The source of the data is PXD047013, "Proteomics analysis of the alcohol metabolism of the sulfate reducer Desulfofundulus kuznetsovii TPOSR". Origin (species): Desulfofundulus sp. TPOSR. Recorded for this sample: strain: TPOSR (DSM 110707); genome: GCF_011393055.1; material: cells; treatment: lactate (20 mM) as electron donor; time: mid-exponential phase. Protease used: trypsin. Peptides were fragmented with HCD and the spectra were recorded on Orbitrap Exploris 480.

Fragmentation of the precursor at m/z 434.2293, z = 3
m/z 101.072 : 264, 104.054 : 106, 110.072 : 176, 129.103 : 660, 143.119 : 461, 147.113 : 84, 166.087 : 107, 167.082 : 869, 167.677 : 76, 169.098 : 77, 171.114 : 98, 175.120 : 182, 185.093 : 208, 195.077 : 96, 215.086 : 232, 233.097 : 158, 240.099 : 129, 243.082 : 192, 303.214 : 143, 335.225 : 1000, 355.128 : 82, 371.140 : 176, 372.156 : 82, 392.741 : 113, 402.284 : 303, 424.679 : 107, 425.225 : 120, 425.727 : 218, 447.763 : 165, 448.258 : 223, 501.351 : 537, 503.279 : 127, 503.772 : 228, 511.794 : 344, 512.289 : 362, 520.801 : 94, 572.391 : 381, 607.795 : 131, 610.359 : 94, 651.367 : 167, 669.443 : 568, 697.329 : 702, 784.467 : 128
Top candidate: EMQQDPAVVRK 99%
Cleavages seen: 8 of 10; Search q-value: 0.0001; Residues whose order the peaks leave open: E1-M2
Assignments:
immonium Q	101.072
immonium M	104.054
y1-H2O	129.103
internal-AV-CO	143.119
y1	147.113
internal-PA	169.098
internal-AV	171.114
a2	233.097
b2-H2O	243.082
y2	303.214
y6++	335.225
b3-H2O	371.140
y7++	392.741
y3	402.284
y8-H2O++	447.763
y8-NH3++	448.258
y4	501.351
y9-H2O++	511.794
y9-NH3++	512.289
y9++	520.801
y5	572.391
y6	669.443
y7	784.467